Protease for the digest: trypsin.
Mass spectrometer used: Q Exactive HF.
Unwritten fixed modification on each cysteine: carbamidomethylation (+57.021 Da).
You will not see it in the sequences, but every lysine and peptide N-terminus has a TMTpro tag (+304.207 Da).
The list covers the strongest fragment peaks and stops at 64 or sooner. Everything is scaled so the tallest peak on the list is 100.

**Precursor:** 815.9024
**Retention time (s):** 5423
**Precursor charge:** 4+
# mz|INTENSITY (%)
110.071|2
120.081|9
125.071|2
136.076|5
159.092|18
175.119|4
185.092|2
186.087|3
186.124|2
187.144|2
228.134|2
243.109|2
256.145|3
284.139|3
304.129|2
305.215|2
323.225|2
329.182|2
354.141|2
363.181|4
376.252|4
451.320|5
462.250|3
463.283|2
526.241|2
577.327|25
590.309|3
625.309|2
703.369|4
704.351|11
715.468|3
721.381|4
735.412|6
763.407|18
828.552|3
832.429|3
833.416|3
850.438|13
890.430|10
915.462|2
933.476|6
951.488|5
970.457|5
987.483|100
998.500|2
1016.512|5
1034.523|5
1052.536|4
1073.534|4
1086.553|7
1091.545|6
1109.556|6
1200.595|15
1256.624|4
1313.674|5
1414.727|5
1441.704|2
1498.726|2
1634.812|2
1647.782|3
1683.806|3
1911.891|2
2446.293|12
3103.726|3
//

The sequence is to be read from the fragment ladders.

At charge 4+, a precursor m/z of 815.9024 gives a neutral mass of 3259.580 Da.

y series, reading in from the C-terminus, initial value water plus a proton (19.018):
y1 175.119: +156.101 = R
y3 363.181: +188.062 = a gap that fits G + M, or S + T (order open)
y4 462.250: +99.069 = V
y5 590.309: +128.059 = Q
y6 704.351: +114.042 = N
y7 890.430: +186.079 = W
y8 987.483: +97.053 = P
y9 1086.553: +99.070 = V
y10 1200.595: +114.042 = N
y11 1313.674: +113.079 = L/I
y12 1414.727: +101.053 = T
y14 1634.812: +220.085 = a gap that fits G + Y (order open)
From the final y ion to the whole peptide (MH+): 1625.78 = residues left unassigned

Stepping through the b ions from the N-terminus, beginning from a proton (1.007):
b1 376.252: +375.245 = A with the terminal +304.21
b2 463.283: +87.031 = S
b3 577.327: +114.044 = N
b4 763.407: +186.080 = W
b5 850.438: +87.031 = S
b6 951.488: +101.050 = T
b7 1052.536: +101.048 = T
b8 1109.556: +57.020 = G
b9 1256.624: +147.068 = F
b11 1441.704: +185.080 = a gap that fits A + N, or G + Q (order open)
b12 1498.726: +57.022 = G
b14 1683.806: +185.080 = a gap that fits A + N, or G + Q (order open)

The complement of y 1634.812 lies 128.06 from b 1498.726: Q
The complement of y 1634.812 lies 57.02 from b 1683.806: G
The complement of y 1414.727 lies 163.06 from b 1683.806: Y

From these steps alone: ASNWSTTGF[185.080 Da]GQGYTLNVPWNQV[188.062 Da]R. Mass does not tell L from I, so L stands for either.

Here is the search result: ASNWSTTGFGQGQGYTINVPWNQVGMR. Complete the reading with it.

185.080 = GQ (calculated 185.080)
188.062 = GM (calculated 188.062)
The peptide's calculated mass is 3259.579 Da.

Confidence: confident, 99%
Explained peaks: imm. F 120.081; imm. Y 136.076; imm. W 159.092; y1 175.119; internal-GQ 186.087; internal-IN 228.134; internal-NQ 243.109; internal-PW-CO 256.145; internal-PW 284.139; intact tag 305.215; internal-TIN 329.182; y3 363.181; b1 376.252; y4 462.250; b2 463.283; internal-PWNQ 526.241; b3 577.327; y5 590.309; internal-PWNQV 625.309; y6 704.351; a4 735.412; b4 763.407; b5-H2O 832.429; b5-NH3 833.416; b5 850.438; y7 890.430; b6-H2O 933.476; b6 951.488; y8-NH3 970.457; y8 987.483; b7-H2O 1034.523; b7 1052.536; y9 1086.553; b8-H2O 1091.545; b8 1109.556; y10 1200.595; b9 1256.624; y11 1313.674; y12 1414.727; b11 1441.704; b12 1498.726; y14 1634.812; b14 1683.806